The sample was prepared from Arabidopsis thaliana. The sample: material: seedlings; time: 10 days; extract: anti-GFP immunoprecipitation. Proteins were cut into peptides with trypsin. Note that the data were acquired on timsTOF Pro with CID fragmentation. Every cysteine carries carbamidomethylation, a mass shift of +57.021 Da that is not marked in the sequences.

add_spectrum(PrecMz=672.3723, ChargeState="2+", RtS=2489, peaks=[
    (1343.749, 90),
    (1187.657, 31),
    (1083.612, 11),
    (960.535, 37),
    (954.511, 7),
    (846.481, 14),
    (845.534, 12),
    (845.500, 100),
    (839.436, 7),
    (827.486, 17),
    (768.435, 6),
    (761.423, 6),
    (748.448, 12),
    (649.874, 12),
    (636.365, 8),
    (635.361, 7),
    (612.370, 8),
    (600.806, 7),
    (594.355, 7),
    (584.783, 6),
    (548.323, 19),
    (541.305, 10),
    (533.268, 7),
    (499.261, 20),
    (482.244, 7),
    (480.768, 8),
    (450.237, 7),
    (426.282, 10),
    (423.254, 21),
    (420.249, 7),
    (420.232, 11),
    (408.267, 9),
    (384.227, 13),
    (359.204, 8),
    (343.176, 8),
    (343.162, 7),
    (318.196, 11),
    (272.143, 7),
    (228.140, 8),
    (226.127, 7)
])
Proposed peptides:
  GVNLDPLSKWSK, 99%
Molecular formula: C61H98N16O18
Bond coverage: 7 of 11
Residues the ladder does not order: G1-V2, N3-L4, W10-K12
What each peak is: 845.50 = y7+, 1343.75 = parent+, 960.54 = y8+, 1187.66 = y10+, 423.25 = y7++, 499.26 = b5+, 548.32 = y4+, 827.49 = y7-H2O+, 384.23 = b4+, 748.45 = y6+, 420.23 = y3+, 480.77 = y8++, 635.36 = y5+